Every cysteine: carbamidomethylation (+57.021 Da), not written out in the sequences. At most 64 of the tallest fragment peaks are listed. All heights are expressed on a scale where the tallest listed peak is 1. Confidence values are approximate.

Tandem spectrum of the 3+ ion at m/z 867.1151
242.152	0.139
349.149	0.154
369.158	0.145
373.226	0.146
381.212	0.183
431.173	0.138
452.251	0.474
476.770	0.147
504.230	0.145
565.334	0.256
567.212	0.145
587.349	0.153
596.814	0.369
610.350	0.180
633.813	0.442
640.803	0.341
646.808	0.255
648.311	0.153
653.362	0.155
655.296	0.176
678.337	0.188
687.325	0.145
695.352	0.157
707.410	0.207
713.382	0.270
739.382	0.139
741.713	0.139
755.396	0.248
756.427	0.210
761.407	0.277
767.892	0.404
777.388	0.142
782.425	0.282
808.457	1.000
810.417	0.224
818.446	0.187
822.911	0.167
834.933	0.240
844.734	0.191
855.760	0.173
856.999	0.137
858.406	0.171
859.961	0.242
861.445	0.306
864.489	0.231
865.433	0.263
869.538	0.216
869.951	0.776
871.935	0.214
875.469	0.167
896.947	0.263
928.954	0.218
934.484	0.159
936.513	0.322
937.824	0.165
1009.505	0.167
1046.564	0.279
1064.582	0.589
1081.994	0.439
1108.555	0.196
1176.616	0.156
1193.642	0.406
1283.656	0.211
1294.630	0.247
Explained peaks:
381.212 → y3 +SFK
452.251 → y4 +A
565.334 → y5 +I
707.410 → y7 +AA
808.457 → y8 +T
936.513 → y9 +Q
1064.582 → y10 +Q
596.814 → y11(2+) +Q
653.362 → y12(2+) +L
810.417 → b7
1108.555 → b10 +PSN
1294.630 → b11 +W
1046.564 → y10-H2O
695.352 → b12-H2O(2+)
1009.505 → b18-NH3(2+)
782.425 → a7
861.445 → p-NH3(3+)
Assignment: LSVLEHMPSNWLQQQTAAIASFK (0.99)
PTMs: none | Elemental formula: C117H183N31O34S | Backbone bonds with an ion: 11 of 22 | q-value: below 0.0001

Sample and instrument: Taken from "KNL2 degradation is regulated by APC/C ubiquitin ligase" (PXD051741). The sample was prepared from Arabidopsis thaliana. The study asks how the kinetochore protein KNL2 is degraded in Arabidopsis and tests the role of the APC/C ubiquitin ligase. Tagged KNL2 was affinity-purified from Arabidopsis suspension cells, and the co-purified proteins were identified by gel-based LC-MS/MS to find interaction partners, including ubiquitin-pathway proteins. The peptides come from proteins digested with trypsin. Data were collected on maXis.